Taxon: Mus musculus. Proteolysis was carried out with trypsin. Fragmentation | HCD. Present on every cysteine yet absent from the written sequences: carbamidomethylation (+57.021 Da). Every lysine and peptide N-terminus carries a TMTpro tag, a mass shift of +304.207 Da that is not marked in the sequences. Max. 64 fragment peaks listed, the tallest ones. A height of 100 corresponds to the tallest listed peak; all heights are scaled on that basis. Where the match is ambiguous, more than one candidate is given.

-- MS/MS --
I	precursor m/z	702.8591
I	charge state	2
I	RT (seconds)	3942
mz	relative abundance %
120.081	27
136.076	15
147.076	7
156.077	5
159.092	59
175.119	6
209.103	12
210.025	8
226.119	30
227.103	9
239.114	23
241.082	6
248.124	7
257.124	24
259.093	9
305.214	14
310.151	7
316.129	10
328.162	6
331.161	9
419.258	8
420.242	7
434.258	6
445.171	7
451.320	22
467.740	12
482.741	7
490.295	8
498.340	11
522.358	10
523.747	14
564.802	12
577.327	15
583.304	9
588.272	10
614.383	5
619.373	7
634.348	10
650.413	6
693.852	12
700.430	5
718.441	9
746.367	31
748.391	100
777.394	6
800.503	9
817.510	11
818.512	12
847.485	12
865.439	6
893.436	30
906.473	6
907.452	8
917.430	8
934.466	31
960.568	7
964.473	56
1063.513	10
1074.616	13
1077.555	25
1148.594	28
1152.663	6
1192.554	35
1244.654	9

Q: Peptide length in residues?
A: It contains 9 residues.

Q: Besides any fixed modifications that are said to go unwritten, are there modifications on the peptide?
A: None.

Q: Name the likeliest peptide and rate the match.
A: DYYFALAHT
Assignment confidence: 99%
Other contenders: none

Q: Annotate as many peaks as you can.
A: 257.124 [y2], 328.162 [y3], 420.242 [b1], 583.304 [b2], 746.367 [b3], 893.436 [b4], 964.473 [b5], 1077.555 [b6], 1148.594 [b7], 239.114 [y2-H2O], 310.151 [y3-H2O], 865.439 [a4], 693.852 [p-H2O^2+], 120.081 [imm(F)], 136.076 [imm(Y)], 305.214 [tag ion]

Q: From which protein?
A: Glycogen phosphorylase, muscle form (Pygm, Q9WUB3), residues 51 to 59; number of other genes with the same peptide: 2.